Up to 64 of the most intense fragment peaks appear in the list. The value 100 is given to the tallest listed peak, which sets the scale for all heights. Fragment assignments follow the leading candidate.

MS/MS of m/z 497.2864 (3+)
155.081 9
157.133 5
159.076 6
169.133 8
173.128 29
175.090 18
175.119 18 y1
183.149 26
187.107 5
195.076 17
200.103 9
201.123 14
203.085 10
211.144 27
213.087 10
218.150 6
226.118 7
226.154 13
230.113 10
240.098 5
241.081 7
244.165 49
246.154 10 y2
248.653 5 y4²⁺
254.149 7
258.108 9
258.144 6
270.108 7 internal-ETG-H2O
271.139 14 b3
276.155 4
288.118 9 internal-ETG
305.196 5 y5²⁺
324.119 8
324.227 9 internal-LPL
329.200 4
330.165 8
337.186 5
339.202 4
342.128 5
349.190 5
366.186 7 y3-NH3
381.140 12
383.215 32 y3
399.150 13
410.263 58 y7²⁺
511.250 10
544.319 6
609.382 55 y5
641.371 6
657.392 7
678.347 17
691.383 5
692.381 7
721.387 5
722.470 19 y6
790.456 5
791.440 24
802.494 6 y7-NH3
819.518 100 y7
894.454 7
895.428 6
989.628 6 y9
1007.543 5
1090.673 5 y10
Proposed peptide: AAQETGLPLIIHAR (secure)
PTMs: none; Molecular formula: C66H112N20O19; Matched intensity: 43%; Bonds covered: 10 of 13; Taxon: Ruegeria pomeroyi; Observed mass: 1488.837 Da; Stretches of unproven order: A1-Q3, G6-L7

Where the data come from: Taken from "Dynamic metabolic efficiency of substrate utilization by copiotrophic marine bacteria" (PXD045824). The study covers Alteromonas macleodii and Ruegeria pomeroyi DSS-3. Experimental condition: strain: DSS-3; material: cells; medium: acetate. Digestion was done with trypsin. Source instrument: Orbitrap Fusion.